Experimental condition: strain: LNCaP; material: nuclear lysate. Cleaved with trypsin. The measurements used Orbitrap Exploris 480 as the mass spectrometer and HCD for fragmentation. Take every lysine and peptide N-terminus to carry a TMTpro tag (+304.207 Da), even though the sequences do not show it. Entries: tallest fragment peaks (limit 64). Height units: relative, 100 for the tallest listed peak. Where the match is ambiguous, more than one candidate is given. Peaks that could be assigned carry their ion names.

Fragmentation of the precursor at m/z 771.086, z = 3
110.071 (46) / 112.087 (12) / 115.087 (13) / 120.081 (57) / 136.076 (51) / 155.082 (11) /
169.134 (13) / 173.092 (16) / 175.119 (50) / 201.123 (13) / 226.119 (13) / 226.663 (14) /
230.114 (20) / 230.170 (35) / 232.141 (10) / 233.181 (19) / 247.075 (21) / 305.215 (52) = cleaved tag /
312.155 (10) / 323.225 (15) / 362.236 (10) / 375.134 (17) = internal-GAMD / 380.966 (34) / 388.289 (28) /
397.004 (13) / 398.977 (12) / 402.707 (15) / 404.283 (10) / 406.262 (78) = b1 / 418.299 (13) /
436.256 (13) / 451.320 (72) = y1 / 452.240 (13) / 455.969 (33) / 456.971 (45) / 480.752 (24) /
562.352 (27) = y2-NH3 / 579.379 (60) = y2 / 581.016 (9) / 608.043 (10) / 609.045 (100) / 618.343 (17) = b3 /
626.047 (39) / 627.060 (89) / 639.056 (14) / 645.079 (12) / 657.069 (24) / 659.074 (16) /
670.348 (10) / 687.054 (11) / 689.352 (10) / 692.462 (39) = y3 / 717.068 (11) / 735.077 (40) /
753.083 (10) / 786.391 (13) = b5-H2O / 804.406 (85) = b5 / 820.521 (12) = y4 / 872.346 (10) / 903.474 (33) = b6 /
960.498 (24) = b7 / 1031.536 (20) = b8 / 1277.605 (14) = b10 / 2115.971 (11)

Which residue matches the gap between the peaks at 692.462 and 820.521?
They sit 128.059 apart, and that matches glutamine (Q) (residue mass 128.059).

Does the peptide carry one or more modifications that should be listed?
Yes. Modification list: deamidation on N3.

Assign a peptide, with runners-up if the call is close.
TPN[Deamidated]GEVGAMDLTQLQK
Estimated confidence: near certain

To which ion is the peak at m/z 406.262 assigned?
The annotation at m/z 406.262 is b1, which stands for the first residue (T), charge 1+.

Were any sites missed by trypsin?
None were missed.